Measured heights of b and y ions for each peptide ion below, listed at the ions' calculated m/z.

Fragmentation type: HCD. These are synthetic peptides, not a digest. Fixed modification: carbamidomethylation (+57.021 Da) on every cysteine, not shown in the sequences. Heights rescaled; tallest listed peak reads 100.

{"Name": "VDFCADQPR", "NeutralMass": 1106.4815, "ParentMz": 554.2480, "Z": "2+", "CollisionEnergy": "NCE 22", "mzs": [215.103, 272.172, 362.171, 373.666, 400.230, 447.200, 504.714, 515.257, 522.202, 586.294, 593.239, 708.266, 746.325, 836.324, 893.393, 1008.420], "intensities": [21, 22, 11, 9, 9, 100, 7, 23, 8, 45, 6, 5, 44, 8, 36, 23], "ann": ["b2", "y2", "b3", "y6(2+)", "y3", "y7(2+)", "y8(2+)", "y4", "b4", "y5", "b5", "b6", "y6", "b7", "y7", "y8"]}

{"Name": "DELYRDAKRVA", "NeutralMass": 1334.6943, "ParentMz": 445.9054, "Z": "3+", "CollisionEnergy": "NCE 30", "mzs": [237.163, 245.077, 272.682, 345.224, 358.161, 408.246, 473.319, 489.778, 544.357, 546.320, 610.841, 659.383, 677.325, 792.352], "intensities": [3, 16, 31, 5, 1, 5, 5, 45, 2, 100, 10, 1, 2, 11], "ann": ["y4(2+)", "b2", "y5(2+)", "y3", "b3", "y7(2+)", "y4", "y8(2+)", "y5", "y9(2+)", "y10(2+)", "y6", "b5", "b6"]}

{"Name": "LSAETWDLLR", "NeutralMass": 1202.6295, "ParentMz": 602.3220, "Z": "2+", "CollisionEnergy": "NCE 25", "mzs": [175.119, 201.123, 272.160, 288.203, 401.203, 401.287, 402.224, 466.745, 502.251, 516.314, 545.780, 688.330, 702.393, 803.441, 916.441, 932.484, 1003.521, 1029.525, 1090.553], "intensities": [15, 56, 9, 11, 19, 13, 8, 3, 13, 31, 7, 3, 65, 100, 2, 53, 98, 1, 60], "ann": ["y1", "b2", "b3", "y2", "b4", "y3", "y6(2+)", "y7(2+)", "b5", "y4", "y9(2+)", "b6", "y5", "y6", "b8", "y7", "y8", "b9", "y9"]}

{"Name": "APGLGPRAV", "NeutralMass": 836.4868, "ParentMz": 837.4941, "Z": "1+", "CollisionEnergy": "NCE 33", "mzs": [226.119, 339.203, 396.224, 442.277, 499.299, 612.383, 649.378, 669.404, 720.415, 766.457], "intensities": [43, 22, 42, 56, 39, 26, 100, 58, 45, 21], "ann": ["b3", "b4", "b5", "y4", "y5", "y6", "b7", "y7", "b8", "y8"]}